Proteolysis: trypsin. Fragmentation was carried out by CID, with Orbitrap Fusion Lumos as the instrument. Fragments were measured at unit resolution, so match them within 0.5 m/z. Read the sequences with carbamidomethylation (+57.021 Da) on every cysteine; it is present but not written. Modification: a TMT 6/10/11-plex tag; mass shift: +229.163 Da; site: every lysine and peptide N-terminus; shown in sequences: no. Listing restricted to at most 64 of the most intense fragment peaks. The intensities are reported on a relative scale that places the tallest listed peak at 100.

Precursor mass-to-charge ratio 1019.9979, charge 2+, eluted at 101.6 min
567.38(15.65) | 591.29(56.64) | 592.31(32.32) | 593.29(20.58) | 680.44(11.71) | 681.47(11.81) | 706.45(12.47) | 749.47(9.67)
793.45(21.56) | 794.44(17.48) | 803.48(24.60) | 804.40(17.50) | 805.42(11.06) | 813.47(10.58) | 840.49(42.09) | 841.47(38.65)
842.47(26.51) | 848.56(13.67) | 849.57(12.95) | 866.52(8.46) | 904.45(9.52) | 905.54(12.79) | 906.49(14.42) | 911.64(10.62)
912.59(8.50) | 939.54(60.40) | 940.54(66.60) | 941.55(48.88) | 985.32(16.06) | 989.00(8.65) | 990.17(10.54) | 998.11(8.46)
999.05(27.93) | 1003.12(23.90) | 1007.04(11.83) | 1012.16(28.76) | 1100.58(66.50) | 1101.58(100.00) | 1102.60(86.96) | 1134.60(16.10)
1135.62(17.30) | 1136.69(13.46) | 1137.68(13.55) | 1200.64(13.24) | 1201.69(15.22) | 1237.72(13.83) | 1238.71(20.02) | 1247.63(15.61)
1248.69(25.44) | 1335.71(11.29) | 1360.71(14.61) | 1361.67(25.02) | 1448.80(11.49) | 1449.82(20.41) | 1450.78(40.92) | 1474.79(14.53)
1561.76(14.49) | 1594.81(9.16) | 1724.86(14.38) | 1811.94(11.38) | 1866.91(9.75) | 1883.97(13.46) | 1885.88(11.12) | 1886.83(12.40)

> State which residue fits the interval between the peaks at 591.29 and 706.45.
That is a gap of 115.16, so it matches aspartate (D) (residue mass 115.03).

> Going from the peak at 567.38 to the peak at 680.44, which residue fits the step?
Peak-to-peak difference 113.06; matches leucine or isoleucine (L/I), residue mass 113.08.

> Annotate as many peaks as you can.
* 591.29 = y6
* 706.45 = y7 +D
* 803.48 = y8 +P
* 904.45 = y9 +T
* 1100.58 = y11 +PV
* 567.38 = b3 +SYS
* 680.44 = b4 +L
* 840.49 = b5 +C
* 939.54 = b6 +V
* 1135.62 = b8 +PV
* 1448.80 = b11 +TPD
* 1136.69 = b8 13C

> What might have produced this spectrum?
1) SYSLCVPVTPDAGCGAR 0.99

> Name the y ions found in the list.
y6, y7, y8, y9 and y11.